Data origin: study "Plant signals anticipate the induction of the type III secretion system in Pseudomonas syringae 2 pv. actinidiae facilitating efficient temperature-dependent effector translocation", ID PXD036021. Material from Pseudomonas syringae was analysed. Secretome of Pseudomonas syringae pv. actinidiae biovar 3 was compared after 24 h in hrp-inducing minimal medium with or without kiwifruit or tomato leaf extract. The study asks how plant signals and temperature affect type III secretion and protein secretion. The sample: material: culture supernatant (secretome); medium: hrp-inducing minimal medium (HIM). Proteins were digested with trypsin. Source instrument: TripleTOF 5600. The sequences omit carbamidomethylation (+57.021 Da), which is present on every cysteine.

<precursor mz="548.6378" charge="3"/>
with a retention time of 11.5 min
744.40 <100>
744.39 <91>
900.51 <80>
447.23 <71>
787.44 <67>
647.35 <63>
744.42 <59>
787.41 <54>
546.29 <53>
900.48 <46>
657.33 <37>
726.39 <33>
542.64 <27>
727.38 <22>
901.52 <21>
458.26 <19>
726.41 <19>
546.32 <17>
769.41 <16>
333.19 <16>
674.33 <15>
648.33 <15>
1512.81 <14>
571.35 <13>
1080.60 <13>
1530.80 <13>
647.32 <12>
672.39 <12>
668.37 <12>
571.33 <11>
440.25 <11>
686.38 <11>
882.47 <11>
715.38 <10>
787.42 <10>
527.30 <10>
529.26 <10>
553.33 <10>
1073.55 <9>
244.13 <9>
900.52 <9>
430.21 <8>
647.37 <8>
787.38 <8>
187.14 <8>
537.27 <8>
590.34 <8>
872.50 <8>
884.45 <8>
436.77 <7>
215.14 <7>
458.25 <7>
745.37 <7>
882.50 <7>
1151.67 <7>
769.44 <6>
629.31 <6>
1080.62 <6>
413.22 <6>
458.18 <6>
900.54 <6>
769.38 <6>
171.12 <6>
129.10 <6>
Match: ITDKLTDLPTVNSAR
P(correct): 99%
Formula: C70H122N20O25; Calculated monoisotopic mass: 1642.8890 Da; Precursor error: +1.6 ppm; Intensity explained: 52%; Cleavages seen: 11 of 14; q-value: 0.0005; Stretches of unproven order: D3-K4, S13-R15
Labelled peaks: 333.19 is y3+; 447.23 is y4+; 546.29 is y5+; 647.35 is y6+; 744.40 is y7+; 1073.55 is y10+; 715.38 is y13++; 1530.80 is y14+; 215.14 is b2+; 458.26 is b4+; 571.35 is b5+; 672.39 is b6+; 787.42 is b7+; 900.51 is b8+; 430.21 is y4-NH3+; 529.26 is y5-NH3+; 726.39 is y7-H2O+; 727.38 is y7-NH3+; 1512.81 is y14-H2O+; 440.25 is b4-H2O+; 553.33 is b5-H2O+; 769.41 is b7-H2O+; 882.50 is b8-H2O+; 1080.60 is b10-H2O+; 590.34 is b11-H2O++; 187.14 is a2+; 872.50 is a8+; 542.64 is parent-H2O+++; 244.13 is int DK